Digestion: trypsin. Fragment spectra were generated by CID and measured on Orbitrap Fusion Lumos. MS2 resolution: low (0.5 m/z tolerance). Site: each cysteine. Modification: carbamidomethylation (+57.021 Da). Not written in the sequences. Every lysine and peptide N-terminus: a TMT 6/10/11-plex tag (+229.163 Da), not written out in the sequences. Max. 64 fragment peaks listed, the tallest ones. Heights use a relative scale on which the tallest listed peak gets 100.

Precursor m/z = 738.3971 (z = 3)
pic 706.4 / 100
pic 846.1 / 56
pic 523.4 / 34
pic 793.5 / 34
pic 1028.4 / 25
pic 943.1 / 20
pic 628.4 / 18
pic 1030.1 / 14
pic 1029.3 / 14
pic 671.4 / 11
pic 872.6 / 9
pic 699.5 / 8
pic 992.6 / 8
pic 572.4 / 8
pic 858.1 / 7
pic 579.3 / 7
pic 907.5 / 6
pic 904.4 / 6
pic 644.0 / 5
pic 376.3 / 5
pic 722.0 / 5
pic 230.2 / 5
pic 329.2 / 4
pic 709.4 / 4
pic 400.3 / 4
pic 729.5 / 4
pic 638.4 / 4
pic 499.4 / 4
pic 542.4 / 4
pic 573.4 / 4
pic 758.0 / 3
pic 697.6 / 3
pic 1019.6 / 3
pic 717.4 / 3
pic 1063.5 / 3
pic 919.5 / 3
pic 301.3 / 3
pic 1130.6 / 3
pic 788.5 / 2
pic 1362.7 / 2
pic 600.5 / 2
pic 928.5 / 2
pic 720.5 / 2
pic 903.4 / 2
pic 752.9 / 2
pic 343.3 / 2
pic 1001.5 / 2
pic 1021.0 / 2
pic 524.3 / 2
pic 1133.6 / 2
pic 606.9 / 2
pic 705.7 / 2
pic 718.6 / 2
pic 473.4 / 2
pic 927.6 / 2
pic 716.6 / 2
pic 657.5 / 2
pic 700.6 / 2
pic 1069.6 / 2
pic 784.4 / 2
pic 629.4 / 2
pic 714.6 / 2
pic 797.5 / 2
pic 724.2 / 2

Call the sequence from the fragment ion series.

The neutral mass is 2212.169 Da for the 3+ precursor at m/z 738.3971.

y ladder (C-terminus first), start = water + proton (19.018):
y1 376.3: +357.3 = K(+229.16)
y2 523.4: +147.1 = F
y3 638.4: +115.0 = D
y5 872.6: +234.2 = maybe A + Y, or F + S, or H + P, or M(+15.99) + S; order not shown
y6 1001.5: +128.9 = E
y7 1130.6: +129.1 = E
From the last y ion up to MH+: 1082.6 = an unassigned stretch

b series from the N-terminal end, starting value H+ (1.007):
b1 329.2: +328.2 = V with the terminal +229.16
b2 400.3: +71.1 = A
b3 499.4: +99.1 = V
b4 628.4: +129.0 = E
b5 699.5: +71.1 = A
b7 927.6: +228.1 = maybe D + L/I, or E + V, or M + P, or N + N; order not shown

b 927.6 plus y 1130.6 differs from the neutral mass plus two protons by 156.0 = R

Together the steps give VAVEA[228.1 Da]REE[234.2 Da]DFK, with each open stretch written as its mass.

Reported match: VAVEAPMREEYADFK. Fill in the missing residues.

PM accounts for the 228.1 gap (calc. 228.093).
YA accounts for the 234.2 gap (calc. 234.100).
The whole peptide comes to 2212.160 Da, against 2212.169 measured.

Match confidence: very high
Peak identities:
846.1,b13^2+
523.4,y2
793.5,y11^2+
943.1,y14^2+
628.4,b4
671.4,b10^2+ or a5
872.6,y5
699.5,b5
858.1,y12^2+
907.5,y13^2+
644.0,y8^2+
376.3,y1
329.2,b1
400.3,b2
638.4,y3
499.4,b3
542.4,b8^2+
758.0,y10^2+
919.5,b14^2+
301.3,a1
1130.6,y7
788.5,b12^2+
600.5,a4
752.9,b11^2+
1001.5,y6
524.3,y2 isotope
927.6,b7
700.6,b5 isotope
629.4,b4 isotope